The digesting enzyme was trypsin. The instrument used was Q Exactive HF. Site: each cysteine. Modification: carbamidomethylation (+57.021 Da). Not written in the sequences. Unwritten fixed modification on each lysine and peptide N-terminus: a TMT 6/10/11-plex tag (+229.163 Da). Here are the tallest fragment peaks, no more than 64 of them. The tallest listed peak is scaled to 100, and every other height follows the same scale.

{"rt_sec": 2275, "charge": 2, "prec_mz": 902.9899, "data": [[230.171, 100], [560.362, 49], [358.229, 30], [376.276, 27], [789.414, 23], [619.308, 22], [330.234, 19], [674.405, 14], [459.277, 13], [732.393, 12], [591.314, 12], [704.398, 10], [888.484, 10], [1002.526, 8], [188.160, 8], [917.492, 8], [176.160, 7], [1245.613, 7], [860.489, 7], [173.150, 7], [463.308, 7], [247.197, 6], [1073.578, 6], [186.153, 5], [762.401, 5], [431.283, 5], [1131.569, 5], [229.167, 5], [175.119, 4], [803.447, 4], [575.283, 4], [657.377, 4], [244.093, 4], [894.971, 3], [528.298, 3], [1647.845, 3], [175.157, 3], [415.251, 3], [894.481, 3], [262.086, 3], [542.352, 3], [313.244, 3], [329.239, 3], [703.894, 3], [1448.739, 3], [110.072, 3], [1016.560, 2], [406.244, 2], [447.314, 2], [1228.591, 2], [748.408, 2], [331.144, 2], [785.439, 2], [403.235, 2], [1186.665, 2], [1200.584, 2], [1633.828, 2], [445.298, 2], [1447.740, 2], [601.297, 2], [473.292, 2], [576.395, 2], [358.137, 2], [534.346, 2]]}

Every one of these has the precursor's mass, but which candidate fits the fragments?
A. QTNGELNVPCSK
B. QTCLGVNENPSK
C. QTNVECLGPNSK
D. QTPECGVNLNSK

Which one? B, QTCLGVNENPSK. The number of matched b and y ions is 5 for A, 19 for B, 7 for C and 5 for D.

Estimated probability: 0.99
Assignments: 230.17 (cleaved tag), 244.09 (internal NE), 262.09 (internal TC), 330.23 (a1), 331.14 (internal CLG), 358.14 (internal NEN), 358.23 (b1), 376.28 (y1), 431.28 (a2), 445.30 (y2-H2O), 459.28 (b2), 463.31 (y2), 542.35 (y3-H2O), 560.36 (y3), 591.31 (a3), 601.30 (b3-H2O), 619.31 (b3), 657.38 (y4-NH3), 674.41 (y4), 704.40 (a4), 732.39 (b4), 785.44 (y5-H2O), 789.41 (b5), 803.45 (y5), 860.49 (a6), 888.48 (b6), 894.48 (precursor-NH3^2+), 917.49 (y6), 1002.53 (b7), 1016.56 (y7), 1073.58 (y8), 1131.57 (b8), 1186.67 (y9), 1228.59 (b9-NH3), 1245.61 (b9), 1447.74 (y11), 1448.74 (y11 iso1)